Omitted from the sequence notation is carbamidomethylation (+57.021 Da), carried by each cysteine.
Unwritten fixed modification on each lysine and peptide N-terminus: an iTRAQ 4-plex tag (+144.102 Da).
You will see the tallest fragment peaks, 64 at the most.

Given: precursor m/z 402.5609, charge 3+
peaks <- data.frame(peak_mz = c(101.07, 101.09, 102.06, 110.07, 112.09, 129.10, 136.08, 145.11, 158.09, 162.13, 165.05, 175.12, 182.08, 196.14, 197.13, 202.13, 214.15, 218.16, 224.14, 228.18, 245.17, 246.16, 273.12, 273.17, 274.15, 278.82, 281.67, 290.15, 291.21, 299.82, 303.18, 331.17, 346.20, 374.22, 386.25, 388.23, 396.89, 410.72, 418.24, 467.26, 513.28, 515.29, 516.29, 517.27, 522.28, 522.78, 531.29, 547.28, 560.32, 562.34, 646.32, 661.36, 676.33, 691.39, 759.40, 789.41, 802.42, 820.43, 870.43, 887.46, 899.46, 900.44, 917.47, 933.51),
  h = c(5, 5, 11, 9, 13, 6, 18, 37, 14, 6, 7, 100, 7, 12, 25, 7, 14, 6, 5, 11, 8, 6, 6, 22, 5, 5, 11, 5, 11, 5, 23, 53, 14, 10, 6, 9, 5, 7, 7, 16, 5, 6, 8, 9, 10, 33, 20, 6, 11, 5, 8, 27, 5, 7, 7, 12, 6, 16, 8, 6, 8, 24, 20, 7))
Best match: QLEEKDR (confident)
Modifications: only the fixed ones
Formula: C45[13C]6H88N14[15N]2O17
Calculated mass: 1204.6655 Da
Mass error: -3.9 ppm
Bond coverage: 6 of 6
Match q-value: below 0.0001
Observed mass: 1204.661 Da
Fragment annotation: 101.07 imm(Q); 102.06 imm(E); 112.09 imm(R-NH3); 145.11 cleaved tag; 158.09 y1-NH3; 175.12 y1; 245.17 a1; 273.12 y2-NH3; 273.17 b1; 281.67 y3 2+; 290.15 y2; 346.20 y4 2+; 386.25 b2; 396.89 prec-NH3 3+; 410.72 y5 2+; 467.26 y6 2+; 513.28 int. EEK-H2O; 515.29 b3; 516.29 b6 2+; 517.27 int. EKD; 531.29 int. EEK; 562.34 y3; 646.32 int. EEKD; 691.39 y4; 802.42 y5-H2O; 820.43 y5; 933.51 y6

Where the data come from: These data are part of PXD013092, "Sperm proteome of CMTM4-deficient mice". Source species: Mus musculus. Recorded for this sample: material: sperm; itraq mix: Cmtm4 knockout and wild type. For digestion, trypsin was used. Instrument | Q Exactive.